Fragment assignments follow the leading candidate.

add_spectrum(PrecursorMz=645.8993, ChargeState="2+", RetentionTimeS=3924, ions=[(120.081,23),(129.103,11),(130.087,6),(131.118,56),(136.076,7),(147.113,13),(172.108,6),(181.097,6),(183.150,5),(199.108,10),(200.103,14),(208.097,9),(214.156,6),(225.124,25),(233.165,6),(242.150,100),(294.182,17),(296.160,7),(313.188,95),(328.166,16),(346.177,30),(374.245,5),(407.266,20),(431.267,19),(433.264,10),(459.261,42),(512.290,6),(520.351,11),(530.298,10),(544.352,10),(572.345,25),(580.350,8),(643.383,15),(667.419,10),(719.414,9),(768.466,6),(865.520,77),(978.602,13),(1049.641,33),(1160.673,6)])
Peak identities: 147.113 [y1], 294.182 [y2], 407.266 [y3], 520.351 [y4], 667.419 [y5], 768.466 [y6], 865.520 [y7], 433.264 [y7^2], 978.602 [y8], 1049.641 [y9], 242.150 [b2], 313.188 [b3], 129.103 [y1-18], 130.087 [y1-17], 1160.673 [y10-17], 580.350 [y10-18^2], 225.124 [b2-17], 296.160 [b3-17], 214.156 [a2], 172.108 [int. QA-28], 181.097 [int. PT-18], 199.108 [int. PT], 200.103 [int. QA], 328.166 [int. PTF-18], 346.177 [int. PTF], 374.245 [int. FIL], 459.261 [int. LPTF], 572.345 [int. PTFIL], 719.414 [int. PTFILF], 120.081 [immonium F]
Peptide: IQALPTFILFK
Confidence: 0.90
Modified residues: none; Theoretical neutral mass: 1289.7747 Da; Mass error: +7.2 ppm; Matched intensity: 82%; Backbone bonds with an ion: 9 of 10; Order taken from the database: I1-Q2

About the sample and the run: The protease here was trypsin. The data were collected using HCD fragmentation.